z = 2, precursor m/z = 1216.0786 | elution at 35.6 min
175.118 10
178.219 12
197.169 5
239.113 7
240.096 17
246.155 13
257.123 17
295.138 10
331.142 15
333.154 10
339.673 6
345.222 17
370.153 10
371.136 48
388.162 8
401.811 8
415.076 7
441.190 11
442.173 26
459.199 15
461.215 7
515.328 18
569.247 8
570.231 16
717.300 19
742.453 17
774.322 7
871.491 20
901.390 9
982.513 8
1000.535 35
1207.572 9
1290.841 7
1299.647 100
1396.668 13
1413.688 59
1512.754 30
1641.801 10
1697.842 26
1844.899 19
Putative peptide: QQMAQFGQVNPSDEEVQGIVAR - 0.99
Calculated mass: 2430.1598 Da; Error: -7.0 ppm; Share of listed intensity explained: 90%; Backbone bonds with an ion: 15 of 21; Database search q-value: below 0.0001; From protein: Trigger factor, N-terminal domain protein (Fjoh_1701, A5FJ86); Taxon: Flavobacterium johnsoniae; Measured neutral mass: 2430.143 Da; Residues the ladder does not order: G7-Q8, P11-D13, V16-Q17, G18-I19
Fragment assignments:
175.118,y1
239.113,b2-H2O
240.096,b2-NH3
246.155,y2
257.123,b2
331.142,internal QMA
333.154,internal QFG
345.222,y3
370.153,b3-H2O
371.136,b3-NH3
388.162,b3
441.190,b4-H2O
442.173,b4-NH3
459.199,b4
461.215,internal QFGQ
515.328,y5
569.247,b5-H2O
570.231,b5-NH3
717.300,b6-NH3
742.453,y7
774.322,b7-NH3
871.491,y8
901.390,b8-H2O
1000.535,y9
1207.572,parent-NH3(2+)
1299.647,y12
1396.668,y13-NH3
1413.688,y13
1512.754,y14
1697.842,y16
1844.899,y17

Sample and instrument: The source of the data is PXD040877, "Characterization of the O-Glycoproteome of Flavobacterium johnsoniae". Sample: Flavobacterium johnsoniae UW101. Conditions of this sample: strain: UW101; material: soluble fraction; extract: SDS-PAGE gel bands, trypsin digest. The digest was prepared with trypsin. MS instrument: Orbitrap Fusion Lumos.